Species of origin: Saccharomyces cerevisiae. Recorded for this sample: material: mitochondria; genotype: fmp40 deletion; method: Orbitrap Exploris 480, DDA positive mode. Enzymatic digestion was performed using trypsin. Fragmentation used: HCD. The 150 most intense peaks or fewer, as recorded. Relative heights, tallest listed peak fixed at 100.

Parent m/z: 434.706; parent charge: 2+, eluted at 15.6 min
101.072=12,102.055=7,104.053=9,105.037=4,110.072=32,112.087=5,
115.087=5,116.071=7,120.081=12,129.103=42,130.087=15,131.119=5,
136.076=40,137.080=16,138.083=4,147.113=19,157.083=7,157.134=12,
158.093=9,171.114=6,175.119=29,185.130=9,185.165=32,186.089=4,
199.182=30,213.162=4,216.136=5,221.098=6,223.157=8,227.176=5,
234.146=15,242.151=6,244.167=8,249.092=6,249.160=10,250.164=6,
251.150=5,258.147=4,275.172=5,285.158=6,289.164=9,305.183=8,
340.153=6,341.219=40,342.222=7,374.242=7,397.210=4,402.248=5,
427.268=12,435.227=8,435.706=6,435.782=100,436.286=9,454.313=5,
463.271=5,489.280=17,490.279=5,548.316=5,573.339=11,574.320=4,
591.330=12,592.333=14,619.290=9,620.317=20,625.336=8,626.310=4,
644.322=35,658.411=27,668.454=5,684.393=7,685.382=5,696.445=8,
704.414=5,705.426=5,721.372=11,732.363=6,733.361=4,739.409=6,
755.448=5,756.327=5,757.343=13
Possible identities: {"M[Oxidation]TMSLGGR": "99%"}
Mods: oxidation on M1 | Calculated monoisotopic mass: 867.3943 Da | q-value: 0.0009 | Organism: Saccharomyces cerevisiae | Residues whose order the peaks leave open: none
Peak labels: 175.119 (y1), 620.317 (y6), 489.280 (y5), 721.372 (y7), 104.053 (immonium M), 158.093 (y1-NH3), 289.164 (y3), 221.098 (a2), 249.092 (b2), 112.087 (immonium R-NH3), 402.248 (y4), 490.279 (y5 iso1)